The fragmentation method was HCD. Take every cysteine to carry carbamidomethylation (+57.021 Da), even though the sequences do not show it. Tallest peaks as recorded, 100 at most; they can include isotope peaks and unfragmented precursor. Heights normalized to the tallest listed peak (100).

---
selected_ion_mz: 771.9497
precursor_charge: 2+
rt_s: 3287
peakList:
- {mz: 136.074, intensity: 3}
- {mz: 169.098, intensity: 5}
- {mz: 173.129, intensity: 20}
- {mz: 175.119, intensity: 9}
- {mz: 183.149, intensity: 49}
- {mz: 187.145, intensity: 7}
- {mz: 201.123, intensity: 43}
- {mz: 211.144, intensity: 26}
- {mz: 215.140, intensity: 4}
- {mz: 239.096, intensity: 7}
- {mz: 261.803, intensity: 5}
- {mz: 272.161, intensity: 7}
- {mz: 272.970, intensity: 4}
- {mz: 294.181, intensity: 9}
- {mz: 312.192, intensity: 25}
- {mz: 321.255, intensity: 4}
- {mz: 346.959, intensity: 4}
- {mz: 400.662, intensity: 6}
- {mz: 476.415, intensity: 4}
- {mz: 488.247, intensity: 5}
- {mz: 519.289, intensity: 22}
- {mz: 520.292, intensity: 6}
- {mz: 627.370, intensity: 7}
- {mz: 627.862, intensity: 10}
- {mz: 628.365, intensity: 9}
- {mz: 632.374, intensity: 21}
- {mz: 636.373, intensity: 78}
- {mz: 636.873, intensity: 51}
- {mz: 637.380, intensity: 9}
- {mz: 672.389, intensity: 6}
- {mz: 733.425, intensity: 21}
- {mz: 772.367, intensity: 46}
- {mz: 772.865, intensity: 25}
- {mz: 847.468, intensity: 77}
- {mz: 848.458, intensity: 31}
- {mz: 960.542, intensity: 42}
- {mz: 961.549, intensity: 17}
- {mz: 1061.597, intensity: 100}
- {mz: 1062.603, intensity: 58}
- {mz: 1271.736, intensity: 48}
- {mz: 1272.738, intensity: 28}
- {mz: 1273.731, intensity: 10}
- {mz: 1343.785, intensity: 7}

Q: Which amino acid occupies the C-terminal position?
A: Arginine, written R.

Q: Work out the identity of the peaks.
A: internal AP at 169.098, a2+ at 173.129, y1+ at 175.119, internal PI-CO at 183.149, internal IT-CO at 187.145, b2+ at 201.123, internal PI at 211.144, internal IT at 215.140, b3+ at 272.161, internal PIT-H2O at 294.181, internal PIT at 312.192, y5+ at 519.289, y5+ iso1 at 520.292, y12-H2O++ at 627.370, y12-NH3++ at 627.862, y12-NH3++ iso1 at 628.365, y6+ at 632.374, y12++ at 636.373, y12++ iso1 at 636.873, y12++ iso2 at 637.380, y7+ at 733.425, y8+ at 847.468, y9+ at 960.542, y9+ iso1 at 961.549, y10+ at 1061.597, y10+ iso1 at 1062.603, y12+ at 1271.736, y12+ iso1 at 1272.738, y12+ iso2 at 1273.731

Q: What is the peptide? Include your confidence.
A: SLAPITLNTITAATR, probability 0.99

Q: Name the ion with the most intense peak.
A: The m/z 1061.597 peak is y10+, meaning the last 10 residues (TLNTITAATR), charge 1+.